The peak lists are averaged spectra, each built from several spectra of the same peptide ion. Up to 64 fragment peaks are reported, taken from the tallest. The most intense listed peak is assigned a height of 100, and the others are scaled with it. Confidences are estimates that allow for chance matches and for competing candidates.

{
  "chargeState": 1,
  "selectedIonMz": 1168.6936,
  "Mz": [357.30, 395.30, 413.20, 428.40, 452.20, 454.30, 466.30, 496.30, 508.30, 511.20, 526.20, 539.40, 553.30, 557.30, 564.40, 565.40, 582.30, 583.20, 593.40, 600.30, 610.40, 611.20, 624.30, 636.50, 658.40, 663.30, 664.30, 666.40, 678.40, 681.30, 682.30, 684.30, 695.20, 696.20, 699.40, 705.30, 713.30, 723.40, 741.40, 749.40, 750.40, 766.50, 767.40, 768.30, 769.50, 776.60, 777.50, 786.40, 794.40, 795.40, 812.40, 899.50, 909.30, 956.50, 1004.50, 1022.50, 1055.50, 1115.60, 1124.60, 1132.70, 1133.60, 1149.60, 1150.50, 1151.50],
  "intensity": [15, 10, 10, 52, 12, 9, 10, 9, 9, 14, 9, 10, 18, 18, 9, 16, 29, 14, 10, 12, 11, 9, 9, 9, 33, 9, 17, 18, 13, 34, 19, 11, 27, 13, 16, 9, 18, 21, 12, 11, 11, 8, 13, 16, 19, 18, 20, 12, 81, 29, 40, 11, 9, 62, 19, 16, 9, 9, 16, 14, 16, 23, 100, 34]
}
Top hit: IVGLQTEAPLK - confident, 99%
Chemical formula: C53H93N13O16; Backbone bonds with an ion: 9 of 10; Source protein: Formate acetyltransferase 1 (pflB, P09373); Location: 97-107; Protein's organism: Escherichia coli; Stretches of unproven order: P9-L10
Fragment assignments:
m/z 357.30: y3
m/z 428.40: y4
m/z 557.30: y5
m/z 658.40: y6
m/z 786.40: y7
m/z 899.50: y8
m/z 956.50: y9
m/z 1055.50: y10
m/z 511.20: b5
m/z 741.40: b7
m/z 812.40: b8
m/z 1022.50: b10
m/z 723.40: b7-H2O
m/z 794.40: b8-H2O
m/z 1004.50: b10-H2O
m/z 795.40: b8-H2O 13C

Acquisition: The origin of the sample is Escherichia coli. Frag. method: CID. Low-resolution MS/MS; allow 0.5 m/z on fragment masses.